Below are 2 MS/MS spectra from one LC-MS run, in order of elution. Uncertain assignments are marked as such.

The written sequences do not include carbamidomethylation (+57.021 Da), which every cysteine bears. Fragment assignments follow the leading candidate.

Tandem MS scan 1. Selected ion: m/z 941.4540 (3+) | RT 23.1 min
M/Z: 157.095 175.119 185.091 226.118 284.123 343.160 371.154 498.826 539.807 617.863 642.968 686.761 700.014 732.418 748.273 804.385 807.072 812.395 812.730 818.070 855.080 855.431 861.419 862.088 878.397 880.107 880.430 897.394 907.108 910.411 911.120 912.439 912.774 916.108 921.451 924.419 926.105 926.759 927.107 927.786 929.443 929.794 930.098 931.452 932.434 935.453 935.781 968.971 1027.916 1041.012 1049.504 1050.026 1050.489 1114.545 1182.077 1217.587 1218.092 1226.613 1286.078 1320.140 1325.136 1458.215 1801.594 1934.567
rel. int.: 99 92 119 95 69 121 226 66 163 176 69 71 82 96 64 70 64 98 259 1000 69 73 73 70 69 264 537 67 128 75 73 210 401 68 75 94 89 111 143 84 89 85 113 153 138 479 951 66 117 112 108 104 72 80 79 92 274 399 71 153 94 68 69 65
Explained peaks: y1+ at 175.119, y10++ at 539.807, y11++ at 617.863, y22++ at 1226.613, y25+++ at 912.439, b2+ at 185.091, b4+ at 371.154, y19-NH3++ at 1041.012, y22-H2O++ at 1217.587, y22-NH3++ at 1218.092, a2+ at 157.095, a4+ at 343.160, parent-H2O+++ at 935.453, parent-NH3+++ at 935.781, int. PGE at 284.123, y25+++ iso1 at 912.774
Candidate: SPGEPQETCSGTEVERPRQTGPGLPR (prob. 0.60)

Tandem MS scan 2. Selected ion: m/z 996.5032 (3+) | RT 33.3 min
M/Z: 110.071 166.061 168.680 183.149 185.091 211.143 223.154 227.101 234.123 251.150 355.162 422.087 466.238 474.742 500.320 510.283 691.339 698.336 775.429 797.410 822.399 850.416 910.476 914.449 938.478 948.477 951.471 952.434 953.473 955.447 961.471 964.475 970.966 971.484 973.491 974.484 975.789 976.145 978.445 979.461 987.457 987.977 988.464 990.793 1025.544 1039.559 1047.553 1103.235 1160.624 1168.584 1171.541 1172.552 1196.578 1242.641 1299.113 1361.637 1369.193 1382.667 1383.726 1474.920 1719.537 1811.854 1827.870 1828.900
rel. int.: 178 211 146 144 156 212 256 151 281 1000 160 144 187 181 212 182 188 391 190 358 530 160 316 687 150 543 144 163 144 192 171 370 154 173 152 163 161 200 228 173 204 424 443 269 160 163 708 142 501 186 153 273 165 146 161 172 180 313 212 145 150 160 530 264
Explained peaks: y4+ at 500.320, y7+ at 775.429, y8+ at 938.478, y9+ at 1039.559, y10+ at 1168.584, y14++ at 822.399, y16+ at 1827.870, y16++ at 914.449, y17++ at 970.966, y24++ at 1369.193, b2+ at 251.150, b8+ at 948.477, b8++ at 474.742, b9+ at 1047.553, b10+ at 1160.624, b16++ at 910.476, b8-NH3++ at 466.238, a2+ at 223.154, int. PI-CO at 183.149, int. PS at 185.091, int. PI at 211.143, int. PIEETQ at 698.336, imm(H) at 110.071
Candidate: LHPIEETQVIPSPYSQETYSSTPKQK (prob. 0.90)
Modifications: none; Theoretical neutral mass: 2986.4924 Da; Precursor mass error: -1.5 ppm; Cleavages seen: 10 of 25

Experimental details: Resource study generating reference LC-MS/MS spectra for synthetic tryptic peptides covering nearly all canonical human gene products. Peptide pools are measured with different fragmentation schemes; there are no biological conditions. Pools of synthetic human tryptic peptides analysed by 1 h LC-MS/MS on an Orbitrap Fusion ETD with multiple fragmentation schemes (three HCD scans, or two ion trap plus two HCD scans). Recorded for this sample: run type: standard. How were the ions fragmented? By HCD. Sample: chemically synthesised peptides.